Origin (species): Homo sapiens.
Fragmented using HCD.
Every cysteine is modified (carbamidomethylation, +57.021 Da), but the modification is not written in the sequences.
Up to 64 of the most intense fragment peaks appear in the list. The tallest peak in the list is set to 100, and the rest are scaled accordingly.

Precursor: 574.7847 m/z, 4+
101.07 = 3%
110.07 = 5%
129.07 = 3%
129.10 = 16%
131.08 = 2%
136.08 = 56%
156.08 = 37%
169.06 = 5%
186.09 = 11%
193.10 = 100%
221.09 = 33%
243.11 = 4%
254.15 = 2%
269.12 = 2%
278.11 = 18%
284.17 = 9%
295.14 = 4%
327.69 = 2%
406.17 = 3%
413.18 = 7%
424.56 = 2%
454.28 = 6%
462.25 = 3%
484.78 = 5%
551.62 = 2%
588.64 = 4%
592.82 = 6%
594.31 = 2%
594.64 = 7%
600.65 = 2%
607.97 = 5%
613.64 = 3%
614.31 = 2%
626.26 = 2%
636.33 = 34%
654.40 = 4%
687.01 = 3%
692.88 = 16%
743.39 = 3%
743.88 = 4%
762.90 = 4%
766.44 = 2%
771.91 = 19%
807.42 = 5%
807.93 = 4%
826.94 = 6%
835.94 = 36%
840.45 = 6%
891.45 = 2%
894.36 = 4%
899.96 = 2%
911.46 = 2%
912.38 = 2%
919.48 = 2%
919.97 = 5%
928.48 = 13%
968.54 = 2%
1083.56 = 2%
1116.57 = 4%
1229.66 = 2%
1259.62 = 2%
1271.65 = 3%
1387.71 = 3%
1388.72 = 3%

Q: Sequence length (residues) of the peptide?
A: Peptide length = 23 residues.

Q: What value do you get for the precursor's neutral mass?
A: 2295.110 Da. Working: subtract the proton mass 1.00728 from the m/z, then multiply by 4.

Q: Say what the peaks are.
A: {"101.07": "immonium Q", "110.07": "immonium H", "129.07": "int(GA)", "136.08": "immonium Y", "156.08": "y1", "186.09": "int(GQ)", "193.10": "a2", "221.09": "b2", "243.11": "int(GQG)", "278.11": "b3", "284.17": "y2", "327.69": "y6++", "406.17": "int(GYGQ)", "424.56": "y12+++", "454.28": "y4", "462.25": "y13+++", "484.78": "y9++", "592.82": "y11++", "626.26": "b6", "636.33": "y12++", "654.40": "y6", "692.88": "y13++", "743.39": "y14++", "762.90": "y15-H2O++", "771.91": "y15++", "807.42": "y16++", "826.94": "y17-H2O++", "835.94": "y17++", "840.45": "y8", "891.45": "y18-NH3++", "894.36": "b10-H2O", "899.96": "y18++", "912.38": "b10", "919.48": "y19-H2O++", "919.97": "y19-NH3++", "928.48": "y19++", "968.54": "y9", "1083.56": "y10", "1271.65": "y12"}

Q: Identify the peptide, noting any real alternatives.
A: GYGYGQGAGTLSTDKGESLGIKH
Posterior probability: 99%

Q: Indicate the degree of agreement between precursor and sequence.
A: A theoretical m/z of 574.7856 puts the error at -1.5 ppm.

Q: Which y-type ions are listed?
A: y1, y2, y4, y6, y8, y9, y10, y11, y12, y13, y14, y15, y16, y17, y18 and y19.

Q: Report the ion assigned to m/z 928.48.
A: The ion at m/z 928.48 is y19++, corresponding to the last 19 residues (GQGAGTLSTDKGESLGIKH), charge 2+.

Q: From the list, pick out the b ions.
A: b2, b3, b6 and b10.